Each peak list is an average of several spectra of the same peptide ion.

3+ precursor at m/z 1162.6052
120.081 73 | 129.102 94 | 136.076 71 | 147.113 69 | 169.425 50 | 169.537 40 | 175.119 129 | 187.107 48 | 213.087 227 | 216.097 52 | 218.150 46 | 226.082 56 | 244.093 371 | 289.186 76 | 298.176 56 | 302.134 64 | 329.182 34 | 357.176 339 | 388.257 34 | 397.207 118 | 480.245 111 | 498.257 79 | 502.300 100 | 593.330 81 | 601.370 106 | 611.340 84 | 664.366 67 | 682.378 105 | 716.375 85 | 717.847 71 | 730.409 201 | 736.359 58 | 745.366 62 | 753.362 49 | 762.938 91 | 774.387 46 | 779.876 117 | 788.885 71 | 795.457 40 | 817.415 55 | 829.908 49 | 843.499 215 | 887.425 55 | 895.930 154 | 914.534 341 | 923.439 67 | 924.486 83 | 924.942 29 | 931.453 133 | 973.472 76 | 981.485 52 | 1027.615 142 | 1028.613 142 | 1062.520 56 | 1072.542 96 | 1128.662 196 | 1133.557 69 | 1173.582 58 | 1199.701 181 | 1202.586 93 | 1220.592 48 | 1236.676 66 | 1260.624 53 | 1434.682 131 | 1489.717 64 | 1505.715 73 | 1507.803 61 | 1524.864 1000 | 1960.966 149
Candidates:
* N[Deamidated]ELPDGPHIVTSGTASVDAVPDIATLAIEVNVAAK	highly likely, 90%
Modified residues: deamidation on N1 | Molecular formula: C152H249N39O54 | Theoretical neutral mass: 3484.7937 Da | Intensity explained: 51% | Protein: Uncharacterized protein YggE (yggE, P0ADS6) | Protein's organism: Escherichia coli | Order taken from the database: N1-V20, P21-I23
Peak identities: 129.102 -> y1-H2O | 147.113 -> y1 | 187.107 -> int(SV) | 213.087 -> int(PD) | 218.150 -> y2 | 289.186 -> y3 | 302.134 -> int(SVD) | 388.257 -> y4 | 397.207 -> int(PDIA) | 498.257 -> int(PDIAT) | 502.300 -> y5 | 601.370 -> y6 | 611.340 -> int(PDIATL) | 730.409 -> y7 | 762.938 -> y15^2 | 829.908 -> b17-H2O^2 | 843.499 -> y8 | 887.425 -> b18-H2O^2 | 914.534 -> y9 | 923.439 -> b19-NH3^2 | 981.485 -> b20^2 | 1027.615 -> y10 | 1028.613 -> y10 isotope | 1128.662 -> y11 | 1199.701 -> y12 | 1524.864 -> y15

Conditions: The sample was obtained from Escherichia coli. Fragmentation technique: HCD.